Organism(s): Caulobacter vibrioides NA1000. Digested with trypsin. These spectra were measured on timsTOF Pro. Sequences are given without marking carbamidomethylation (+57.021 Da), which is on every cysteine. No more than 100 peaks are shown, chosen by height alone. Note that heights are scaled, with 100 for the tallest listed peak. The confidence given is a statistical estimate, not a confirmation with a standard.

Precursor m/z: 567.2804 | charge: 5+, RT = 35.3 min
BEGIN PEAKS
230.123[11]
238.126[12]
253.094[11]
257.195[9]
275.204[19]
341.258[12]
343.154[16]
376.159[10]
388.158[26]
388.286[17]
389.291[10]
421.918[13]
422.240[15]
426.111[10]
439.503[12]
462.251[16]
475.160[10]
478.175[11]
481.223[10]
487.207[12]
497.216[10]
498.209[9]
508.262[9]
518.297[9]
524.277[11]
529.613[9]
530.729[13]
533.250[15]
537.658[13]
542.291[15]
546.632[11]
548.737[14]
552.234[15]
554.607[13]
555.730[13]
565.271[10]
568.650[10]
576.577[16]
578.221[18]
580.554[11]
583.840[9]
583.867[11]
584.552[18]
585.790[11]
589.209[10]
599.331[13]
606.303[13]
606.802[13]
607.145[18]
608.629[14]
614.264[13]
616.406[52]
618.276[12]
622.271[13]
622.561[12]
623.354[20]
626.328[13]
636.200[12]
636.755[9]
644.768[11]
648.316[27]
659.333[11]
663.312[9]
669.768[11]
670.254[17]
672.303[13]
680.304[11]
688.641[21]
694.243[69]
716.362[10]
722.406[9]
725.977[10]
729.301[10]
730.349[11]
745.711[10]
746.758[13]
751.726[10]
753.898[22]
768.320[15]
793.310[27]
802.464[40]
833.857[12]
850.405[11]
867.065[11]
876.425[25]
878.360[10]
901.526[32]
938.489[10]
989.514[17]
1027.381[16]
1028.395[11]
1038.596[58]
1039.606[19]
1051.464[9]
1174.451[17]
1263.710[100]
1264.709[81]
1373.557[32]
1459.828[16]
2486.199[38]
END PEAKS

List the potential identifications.
1. AQFSM(+15.99)VYDHYDPVPQHVADEVIKK (99%)

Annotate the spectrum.
257.195 y2-H2O, 275.204 y2, 388.286 y3, 389.291 y3 M+1, 422.240 internal PVPQ, 583.840 y10(2+), 616.406 y5, 623.354 y11-H2O(2+), 680.304 b6, 802.464 y7, 833.857 b14(2+), 901.526 y8, 1038.596 y9, 1039.606 y9 M+1, 1051.464 b18(2+), 1263.710 y11, 1264.709 y11 M+1, 1373.557 b11, 1459.828 y13, 2486.199 y21

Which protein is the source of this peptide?
Elongation factor G (fusA, B8H414), residues 667 to 690.

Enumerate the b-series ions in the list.
b6, b11, b14 and b18.

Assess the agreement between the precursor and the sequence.
Calc. m/z 567.2790, error +2.4 ppm.

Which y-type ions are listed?
y2, y3, y5, y7, y8, y9, y10, y11, y13 and y21.